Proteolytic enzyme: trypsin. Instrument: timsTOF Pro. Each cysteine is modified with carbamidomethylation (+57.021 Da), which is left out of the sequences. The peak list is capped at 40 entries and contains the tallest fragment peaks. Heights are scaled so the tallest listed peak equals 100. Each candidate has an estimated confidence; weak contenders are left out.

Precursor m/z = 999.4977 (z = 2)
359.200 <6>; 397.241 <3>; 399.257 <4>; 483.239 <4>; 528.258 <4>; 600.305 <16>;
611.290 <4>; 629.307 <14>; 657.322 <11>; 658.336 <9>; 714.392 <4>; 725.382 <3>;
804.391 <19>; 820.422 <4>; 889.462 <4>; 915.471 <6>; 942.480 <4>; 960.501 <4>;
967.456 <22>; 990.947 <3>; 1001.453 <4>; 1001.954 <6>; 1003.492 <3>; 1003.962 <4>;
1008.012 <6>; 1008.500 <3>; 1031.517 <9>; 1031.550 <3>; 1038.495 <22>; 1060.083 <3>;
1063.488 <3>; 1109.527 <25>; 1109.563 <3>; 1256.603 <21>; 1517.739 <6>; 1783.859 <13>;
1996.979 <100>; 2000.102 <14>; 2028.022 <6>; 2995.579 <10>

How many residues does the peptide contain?
Residue count: 19.

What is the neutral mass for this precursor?
1996.981 Da = 2 × (m/z − 1.00728).

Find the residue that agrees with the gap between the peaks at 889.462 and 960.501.
Observed difference: 71.039. Matching residue: alanine (A). Residue mass: 71.037.

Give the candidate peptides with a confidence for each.
TLLADDLFAAYFGPGSPSR - 99%

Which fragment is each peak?
359.200 is y3 | 399.257 is b4 | 600.305 is y6 | 611.290 is b6-H2O | 629.307 is b6 | 657.322 is y7 | 804.391 is y8 | 889.462 is b8 | 942.480 is b9-H2O | 960.501 is b9 | 967.456 is y9 | 1031.550 is b10 | 1038.495 is y10 | 1109.527 is y11 | 1256.603 is y12 | 1783.859 is y17

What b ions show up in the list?
b4, b6, b8, b9 and b10.

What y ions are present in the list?
y3, y6, y7, y8, y9, y10, y11, y12 and y17.

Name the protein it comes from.
von Willebrand factor A domain-containing protein 7 (VWA7, Q0V8J4), residues 81 to 99.